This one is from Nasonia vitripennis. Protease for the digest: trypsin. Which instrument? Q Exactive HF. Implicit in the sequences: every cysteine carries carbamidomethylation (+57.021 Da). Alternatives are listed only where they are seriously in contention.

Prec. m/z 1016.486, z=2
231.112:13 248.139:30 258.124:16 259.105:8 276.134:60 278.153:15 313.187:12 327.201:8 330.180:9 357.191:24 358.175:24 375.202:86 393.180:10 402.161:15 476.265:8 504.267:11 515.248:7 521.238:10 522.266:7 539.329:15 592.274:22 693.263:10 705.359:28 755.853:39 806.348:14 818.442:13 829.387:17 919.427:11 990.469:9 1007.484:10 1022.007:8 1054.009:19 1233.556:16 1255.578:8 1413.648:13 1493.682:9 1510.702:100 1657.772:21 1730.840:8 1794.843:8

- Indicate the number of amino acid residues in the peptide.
  17 residues.

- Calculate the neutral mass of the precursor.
  Take the m/z, subtract 1.00728, multiply what remains by 2, and you get 2030.957 Da.

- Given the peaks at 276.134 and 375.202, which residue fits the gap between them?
  Gap 99.068: valine (V), residue mass 99.068.

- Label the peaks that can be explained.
  y2 278.153; y3 393.180; y4 521.238; y5 592.274; y6 705.359; y7 818.442; y10 1255.578; y12 1413.648; y13 1510.702; y13²⁺ 755.853; y14 1657.772; y14²⁺ 829.387; b2 276.134; b3 375.202; b4 522.266; y13-NH3 1493.682; b2-H2O 258.124; b2-NH3 259.105; b3-H2O 357.191; b3-NH3 358.175; a2 248.139; precursor-H2O²⁺ 1007.484; internal-LAQ 313.187; internal-PGTCNY 693.263

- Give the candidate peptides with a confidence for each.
    QFVFPGTCNYILAQDMK (confidence 99%)